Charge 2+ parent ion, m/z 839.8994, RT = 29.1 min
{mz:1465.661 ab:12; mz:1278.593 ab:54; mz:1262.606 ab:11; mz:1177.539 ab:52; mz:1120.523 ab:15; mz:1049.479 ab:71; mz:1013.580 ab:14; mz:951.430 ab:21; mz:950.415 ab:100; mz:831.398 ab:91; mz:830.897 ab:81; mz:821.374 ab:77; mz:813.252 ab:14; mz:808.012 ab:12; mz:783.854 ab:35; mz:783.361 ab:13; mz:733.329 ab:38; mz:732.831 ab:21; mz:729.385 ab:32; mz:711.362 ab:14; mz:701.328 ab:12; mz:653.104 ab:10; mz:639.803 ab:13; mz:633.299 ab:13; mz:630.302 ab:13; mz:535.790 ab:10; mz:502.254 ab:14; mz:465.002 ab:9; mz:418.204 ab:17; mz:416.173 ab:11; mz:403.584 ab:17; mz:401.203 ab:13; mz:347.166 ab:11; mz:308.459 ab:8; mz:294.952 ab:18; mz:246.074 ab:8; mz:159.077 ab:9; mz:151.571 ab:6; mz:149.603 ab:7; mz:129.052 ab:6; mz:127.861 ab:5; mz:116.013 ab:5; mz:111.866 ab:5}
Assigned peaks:
347.166 → y3
418.204 → y4
633.299 → y6
821.374 → y8
950.415 → y9
1049.479 → y10
1120.523 → y11
1177.539 → y12
1278.593 → y13
639.803 → y13^2+
732.831 → y15^2+
783.361 → y16^2+
401.203 → b4
502.254 → b5
630.302 → b7
729.385 → b8
711.362 → b8-H2O
830.897 → precursor-H2O^2+
831.398 → precursor-NH3^2+
159.077 → TG internal
Candidates:
* LTN(+0.98)ATGAVESTSQAGDR, near certain
Mods: deamidation on N3 | Formula: C66H111N21O30 | Theoretical neutral mass: 1677.7806 Da | Error: +2.2 ppm | Share of listed intensity explained: 71% | Backbone bonds with an ion: 11 of 16 | Protein match: Protein kinase C and casein kinase substrate in neurons protein 1 (PACSIN1, Q9BY11) | Protein positions: 328-344 | Measured neutral mass: 1677.784 Da | Order not fixed by the main ion series: N3-A4, S10-T11, S12-Q13, G15-R17

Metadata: The sample is from Homo sapiens. The fragments were produced by HCD.